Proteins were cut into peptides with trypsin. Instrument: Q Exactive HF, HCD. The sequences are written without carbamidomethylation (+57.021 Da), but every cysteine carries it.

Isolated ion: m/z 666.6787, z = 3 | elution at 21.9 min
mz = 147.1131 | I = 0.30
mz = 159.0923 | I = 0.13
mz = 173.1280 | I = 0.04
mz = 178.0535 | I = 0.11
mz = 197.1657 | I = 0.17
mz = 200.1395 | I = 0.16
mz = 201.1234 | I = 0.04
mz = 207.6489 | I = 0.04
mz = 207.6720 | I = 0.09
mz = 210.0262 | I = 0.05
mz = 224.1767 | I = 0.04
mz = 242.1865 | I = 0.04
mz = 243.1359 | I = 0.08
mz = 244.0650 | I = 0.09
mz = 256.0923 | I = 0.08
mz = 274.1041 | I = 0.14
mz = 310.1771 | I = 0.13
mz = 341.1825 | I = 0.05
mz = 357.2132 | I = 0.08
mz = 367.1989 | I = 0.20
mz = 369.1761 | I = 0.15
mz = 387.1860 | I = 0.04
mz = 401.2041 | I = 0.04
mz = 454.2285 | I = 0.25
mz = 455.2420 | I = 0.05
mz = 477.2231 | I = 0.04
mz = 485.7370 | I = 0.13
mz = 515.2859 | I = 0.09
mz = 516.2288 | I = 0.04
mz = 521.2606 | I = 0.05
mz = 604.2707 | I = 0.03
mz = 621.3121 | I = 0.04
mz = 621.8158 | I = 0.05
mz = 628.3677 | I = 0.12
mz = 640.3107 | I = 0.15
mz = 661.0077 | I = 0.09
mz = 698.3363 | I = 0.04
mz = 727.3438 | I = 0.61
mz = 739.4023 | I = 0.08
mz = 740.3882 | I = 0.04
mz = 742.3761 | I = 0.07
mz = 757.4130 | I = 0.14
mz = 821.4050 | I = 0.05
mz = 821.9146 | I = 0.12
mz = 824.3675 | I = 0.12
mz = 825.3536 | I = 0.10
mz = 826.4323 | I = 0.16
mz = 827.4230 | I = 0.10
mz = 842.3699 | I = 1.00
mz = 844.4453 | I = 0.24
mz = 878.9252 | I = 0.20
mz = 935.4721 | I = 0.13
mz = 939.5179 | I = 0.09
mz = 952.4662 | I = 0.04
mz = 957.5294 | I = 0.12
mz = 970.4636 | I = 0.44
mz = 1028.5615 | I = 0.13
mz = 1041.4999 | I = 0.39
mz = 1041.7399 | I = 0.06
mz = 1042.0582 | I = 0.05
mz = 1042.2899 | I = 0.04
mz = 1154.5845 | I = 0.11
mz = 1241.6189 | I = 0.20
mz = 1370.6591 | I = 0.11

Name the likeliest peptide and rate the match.
KLDGTLESLAKN(deam)SWSGYK [99%]

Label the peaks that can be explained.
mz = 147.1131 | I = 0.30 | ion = y_1
mz = 159.0923 | I = 0.13 | ion = immonium W
mz = 173.1280 | I = 0.04 | ion = internal-SL-CO
mz = 178.0535 | I = 0.11 | ion = ?
mz = 197.1657 | I = 0.17 | ion = ?
mz = 200.1395 | I = 0.16 | ion = internal-AK
mz = 201.1234 | I = 0.04 | ion = internal-SL
mz = 207.6489 | I = 0.04 | ion = ?
mz = 207.6720 | I = 0.09 | ion = ?
mz = 210.0262 | I = 0.05 | ion = ?
mz = 224.1767 | I = 0.04 | ion = b_2-H2O
mz = 242.1865 | I = 0.04 | ion = b_2
mz = 243.1359 | I = 0.08 | ion = internal-LE
mz = 244.0650 | I = 0.09 | ion = ?
mz = 256.0923 | I = 0.08 | ion = internal-DGT-H2O
mz = 274.1041 | I = 0.14 | ion = internal-DGT
mz = 310.1771 | I = 0.13 | ion = y_2
mz = 341.1825 | I = 0.05 | ion = ?
mz = 357.2132 | I = 0.08 | ion = b_3
mz = 367.1989 | I = 0.20 | ion = y_3
mz = 369.1761 | I = 0.15 | ion = ?
mz = 387.1860 | I = 0.04 | ion = internal-LDGT
mz = 401.2041 | I = 0.04 | ion = internal-GTLE
mz = 454.2285 | I = 0.25 | ion = y_4
mz = 455.2420 | I = 0.05 | ion = ?
mz = 477.2231 | I = 0.04 | ion = y_8-NH3(2+)
mz = 485.7370 | I = 0.13 | ion = y_8(2+)
mz = 515.2859 | I = 0.09 | ion = b_5
mz = 516.2288 | I = 0.04 | ion = ?
mz = 521.2606 | I = 0.05 | ion = y_9(2+)
mz = 604.2707 | I = 0.03 | ion = ?
mz = 621.3121 | I = 0.04 | ion = y_11(2+)
mz = 621.8158 | I = 0.05 | ion = y_11(2+) iso1
mz = 628.3677 | I = 0.12 | ion = b_6
mz = 640.3107 | I = 0.15 | ion = y_5
mz = 661.0077 | I = 0.09 | ion = parent-NH3(3+)
mz = 698.3363 | I = 0.04 | ion = ?
mz = 727.3438 | I = 0.61 | ion = y_6
mz = 739.4023 | I = 0.08 | ion = b_7-H2O
mz = 740.3882 | I = 0.04 | ion = b_7-NH3
mz = 742.3761 | I = 0.07 | ion = y_13(2+)
mz = 757.4130 | I = 0.14 | ion = b_7
mz = 821.4050 | I = 0.05 | ion = y_15(2+)
mz = 821.9146 | I = 0.12 | ion = ?
mz = 824.3675 | I = 0.12 | ion = y_7-H2O
mz = 825.3536 | I = 0.10 | ion = ?
mz = 826.4323 | I = 0.16 | ion = b_8-H2O
mz = 827.4230 | I = 0.10 | ion = b_8-NH3
mz = 842.3699 | I = 1.00 | ion = y_7
mz = 844.4453 | I = 0.24 | ion = b_8
mz = 878.9252 | I = 0.20 | ion = y_16(2+)
mz = 935.4721 | I = 0.13 | ion = y_17(2+)
mz = 939.5179 | I = 0.09 | ion = b_9-H2O
mz = 952.4662 | I = 0.04 | ion = ?
mz = 957.5294 | I = 0.12 | ion = b_9
mz = 970.4636 | I = 0.44 | ion = y_8
mz = 1028.5615 | I = 0.13 | ion = b_10
mz = 1041.4999 | I = 0.39 | ion = y_9
mz = 1041.7399 | I = 0.06 | ion = ?
mz = 1042.0582 | I = 0.05 | ion = ?
mz = 1042.2899 | I = 0.04 | ion = ?
mz = 1154.5845 | I = 0.11 | ion = y_10
mz = 1241.6189 | I = 0.20 | ion = y_11
mz = 1370.6591 | I = 0.11 | ion = y_12